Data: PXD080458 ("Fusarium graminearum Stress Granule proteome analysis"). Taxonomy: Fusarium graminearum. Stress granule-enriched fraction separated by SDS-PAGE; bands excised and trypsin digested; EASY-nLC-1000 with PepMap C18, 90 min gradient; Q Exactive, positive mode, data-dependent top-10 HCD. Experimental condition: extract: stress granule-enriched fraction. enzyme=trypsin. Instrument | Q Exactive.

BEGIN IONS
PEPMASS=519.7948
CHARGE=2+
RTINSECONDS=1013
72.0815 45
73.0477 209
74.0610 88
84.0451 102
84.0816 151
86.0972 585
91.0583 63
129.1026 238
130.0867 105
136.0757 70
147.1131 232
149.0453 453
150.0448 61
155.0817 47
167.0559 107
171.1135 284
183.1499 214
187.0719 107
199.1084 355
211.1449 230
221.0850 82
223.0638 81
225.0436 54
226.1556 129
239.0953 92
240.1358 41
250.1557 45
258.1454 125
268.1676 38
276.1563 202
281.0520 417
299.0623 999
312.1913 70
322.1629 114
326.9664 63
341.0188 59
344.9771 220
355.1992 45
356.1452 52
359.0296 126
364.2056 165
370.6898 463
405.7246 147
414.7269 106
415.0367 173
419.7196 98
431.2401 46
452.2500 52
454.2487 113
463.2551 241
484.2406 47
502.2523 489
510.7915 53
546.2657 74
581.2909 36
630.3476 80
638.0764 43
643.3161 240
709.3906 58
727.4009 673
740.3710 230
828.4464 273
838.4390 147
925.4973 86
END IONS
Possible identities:
#1 LPTPKPEEK | very high
Formula: C47H79N11O15
Precursor error: -0.6 ppm
Bonds covered: 7 of 8
Source protein: NADH:ubiquinone oxidoreductase 30kDa subunit domain-containing protein (FUG_LOCUS306178, A0A2H3H451)
Location: 276-284
Taxon: Gibberella zeae
Observed mass: 1037.575 Da
Residues the ladder does not order: P6-E7
Marked peaks: T immonium at 74.0610 | E-H2O immonium at 84.0451 | K-NH3 immonium at 84.0816 | L/I immonium at 86.0972 | y1-H2O at 129.1026 | y1-NH3 at 130.0867 | y1 at 147.1131 | a2 at 183.1499 | b2 at 211.1449 | y2-H2O at 258.1454 | y2 at 276.1563 | b3 at 312.1913 | y6-H2O²⁺ at 355.1992 | PEE internal at 356.1452 | y6²⁺ at 364.2056 | y7-H2O²⁺ at 405.7246 | y7²⁺ at 414.7269 | PKPE internal at 452.2500 | y8-H2O²⁺ at 454.2487 | y8²⁺ at 463.2551 | y4-H2O at 484.2406 | y4 at 502.2523 | p-H2O²⁺ at 510.7915 | PKPEE internal at 581.2909 | y5 at 630.3476 | y6-H2O at 709.3906 | y6 at 727.4009 | y7 at 828.4464 | y8 at 925.4973
Apparently also in the isolation window: EGIPPDQQR, charge 2, m/z 520.26; its peaks: b2 at 187.0719 | y3 at 431.2401 | y4 at 546.2657 | y5 at 643.3161 | y6 at 740.3710